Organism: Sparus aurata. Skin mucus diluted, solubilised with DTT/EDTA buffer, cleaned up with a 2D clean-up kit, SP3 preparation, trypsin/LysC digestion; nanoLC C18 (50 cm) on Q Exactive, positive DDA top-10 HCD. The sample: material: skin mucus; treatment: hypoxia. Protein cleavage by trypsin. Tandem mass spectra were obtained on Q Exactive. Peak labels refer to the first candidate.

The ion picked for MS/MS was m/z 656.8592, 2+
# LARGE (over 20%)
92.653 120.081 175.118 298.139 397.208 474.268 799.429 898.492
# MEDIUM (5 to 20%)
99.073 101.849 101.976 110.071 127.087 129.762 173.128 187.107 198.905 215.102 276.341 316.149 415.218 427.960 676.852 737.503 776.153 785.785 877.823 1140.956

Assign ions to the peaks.
175.12: y1 | 474.27: y4 | 799.43: y7 | 898.49: y8 | 215.10: b2 | 316.15: b3 | 415.22: b4 | 298.14: b3-H2O | 397.21: b4-H2O | 187.11: a2

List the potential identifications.
DVTVVPIDIADR
Est. probability: 99%

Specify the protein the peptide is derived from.
Phosphatidylinositol transfer protein beta isoform (LOC115582027, A0A671YA58), residues 135 to 146.